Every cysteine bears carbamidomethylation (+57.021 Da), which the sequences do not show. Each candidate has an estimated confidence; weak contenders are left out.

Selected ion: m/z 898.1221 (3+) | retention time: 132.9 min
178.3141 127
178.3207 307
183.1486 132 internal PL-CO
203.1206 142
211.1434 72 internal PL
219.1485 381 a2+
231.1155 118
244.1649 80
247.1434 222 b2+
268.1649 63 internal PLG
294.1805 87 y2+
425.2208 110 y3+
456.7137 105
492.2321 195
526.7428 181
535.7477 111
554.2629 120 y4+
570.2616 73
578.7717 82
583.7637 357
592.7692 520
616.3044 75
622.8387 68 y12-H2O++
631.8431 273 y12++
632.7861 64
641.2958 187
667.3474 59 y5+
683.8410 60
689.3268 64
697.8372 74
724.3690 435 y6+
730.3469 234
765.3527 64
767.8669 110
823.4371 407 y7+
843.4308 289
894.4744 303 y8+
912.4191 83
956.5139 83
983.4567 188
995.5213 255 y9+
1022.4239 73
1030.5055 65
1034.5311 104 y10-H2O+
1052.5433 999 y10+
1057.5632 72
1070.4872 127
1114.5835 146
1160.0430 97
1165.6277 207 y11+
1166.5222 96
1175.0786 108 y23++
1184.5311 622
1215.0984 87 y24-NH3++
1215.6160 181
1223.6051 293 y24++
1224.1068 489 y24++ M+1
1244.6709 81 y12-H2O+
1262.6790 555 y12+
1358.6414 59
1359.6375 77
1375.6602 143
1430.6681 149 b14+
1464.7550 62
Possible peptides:
1) VFPPGSTHSTFASNPLGTAVGLEMFK [very high]
Mods: none
Error: +2.9 ppm
Matched intensity: 51%
Bond coverage: 13 of 25
Order not shown by the fragments: V1-F2, P4-N14, F25-K26

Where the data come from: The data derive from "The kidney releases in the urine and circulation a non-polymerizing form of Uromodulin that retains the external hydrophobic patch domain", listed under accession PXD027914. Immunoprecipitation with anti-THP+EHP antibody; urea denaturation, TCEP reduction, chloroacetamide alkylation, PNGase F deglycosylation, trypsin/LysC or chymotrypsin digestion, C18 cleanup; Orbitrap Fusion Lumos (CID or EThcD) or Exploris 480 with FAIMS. Conditions of this sample: organism: Homo sapiens; method: Orbitrap Fusion Lumos, trypsin digest, EThcD. Proteins were digested with trypsin. Note that fragmentation was by HCD.